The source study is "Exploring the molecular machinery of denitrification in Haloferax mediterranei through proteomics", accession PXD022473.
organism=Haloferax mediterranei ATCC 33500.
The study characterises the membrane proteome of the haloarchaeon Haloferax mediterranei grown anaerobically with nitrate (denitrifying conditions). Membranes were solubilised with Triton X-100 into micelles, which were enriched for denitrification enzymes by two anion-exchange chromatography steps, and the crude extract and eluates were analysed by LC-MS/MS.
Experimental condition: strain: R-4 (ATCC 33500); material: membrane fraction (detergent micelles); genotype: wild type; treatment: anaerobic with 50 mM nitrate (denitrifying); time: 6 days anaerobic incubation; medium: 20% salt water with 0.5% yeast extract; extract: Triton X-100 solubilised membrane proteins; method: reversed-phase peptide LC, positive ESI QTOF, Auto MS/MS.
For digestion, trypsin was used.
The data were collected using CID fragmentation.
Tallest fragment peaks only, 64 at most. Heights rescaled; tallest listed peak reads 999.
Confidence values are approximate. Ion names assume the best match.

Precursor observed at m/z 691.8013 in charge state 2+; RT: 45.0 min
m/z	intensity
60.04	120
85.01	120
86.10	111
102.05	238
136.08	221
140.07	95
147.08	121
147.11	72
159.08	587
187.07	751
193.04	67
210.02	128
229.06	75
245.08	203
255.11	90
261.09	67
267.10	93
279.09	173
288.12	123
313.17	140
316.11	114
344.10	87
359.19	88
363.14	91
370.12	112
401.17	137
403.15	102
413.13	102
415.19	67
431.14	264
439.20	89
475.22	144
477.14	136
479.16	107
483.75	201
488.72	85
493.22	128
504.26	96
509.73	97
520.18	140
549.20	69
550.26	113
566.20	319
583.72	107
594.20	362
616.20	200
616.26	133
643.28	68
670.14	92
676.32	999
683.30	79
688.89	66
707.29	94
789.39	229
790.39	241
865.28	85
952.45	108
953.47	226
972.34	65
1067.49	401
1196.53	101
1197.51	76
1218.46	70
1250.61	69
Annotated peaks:
504.26 y4
676.32 y6
789.39 y7
952.45 y8
1067.49 y9
1196.53 y10
187.07 b2
316.11 b3
431.14 b4
594.20 b5
707.29 b6
413.13 b4-H2O
1218.46 b11-H2O
159.08 a2
288.12 a3
683.30 parent-NH3(2+)
245.08 int(ED)
401.17 int(GDEV)
86.10 immonium L/I
102.05 immonium E
136.08 immonium Y
Matches:
* DAEDYLGDEVEK: 99%
Theoretical neutral mass: 1381.5885 Da
Mass error: -0.3 ppm
Explained intensity: 52%
Taxon: Haloferax mediterranei
Observed mass: 1381.588 Da
Order not fixed by the main ion series: D1-A2, G7-D8, E9-K12